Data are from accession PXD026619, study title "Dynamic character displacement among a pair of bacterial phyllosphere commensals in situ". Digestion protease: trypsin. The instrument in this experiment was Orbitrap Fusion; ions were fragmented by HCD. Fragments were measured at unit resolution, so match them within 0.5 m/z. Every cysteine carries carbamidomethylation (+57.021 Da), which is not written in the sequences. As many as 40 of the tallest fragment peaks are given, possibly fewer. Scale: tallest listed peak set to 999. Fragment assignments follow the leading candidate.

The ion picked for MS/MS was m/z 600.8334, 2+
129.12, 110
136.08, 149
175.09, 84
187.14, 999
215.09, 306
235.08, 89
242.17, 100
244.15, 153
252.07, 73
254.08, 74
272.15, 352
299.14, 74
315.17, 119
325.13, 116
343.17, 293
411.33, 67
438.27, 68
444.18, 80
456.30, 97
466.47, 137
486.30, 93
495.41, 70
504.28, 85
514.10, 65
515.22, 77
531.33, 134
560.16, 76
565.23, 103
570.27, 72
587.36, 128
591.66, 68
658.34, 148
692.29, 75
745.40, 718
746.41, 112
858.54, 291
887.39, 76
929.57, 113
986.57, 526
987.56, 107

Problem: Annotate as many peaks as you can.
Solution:
mz,ion
129.12,y1-H2O
187.14,a2
215.09,b2
244.15,y2 or a3
254.08,b3-H2O
272.15,b3
315.17,a4
325.13,b4-H2O
343.17,b4
438.27,b5-H2O
456.30,b5
486.30,y4
570.27,y5-NH3
587.36,y5
658.34,y6
745.40,y7
746.41,y7 iso1
858.54,y8
929.57,y9
986.57,y10
987.56,y10 iso1

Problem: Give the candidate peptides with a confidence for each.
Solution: TLGAISATNQPK - 99%

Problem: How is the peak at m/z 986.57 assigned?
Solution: The ion at m/z 986.57 is y10, corresponding to the last 10 residues (GAISATNQPK), charge 1+.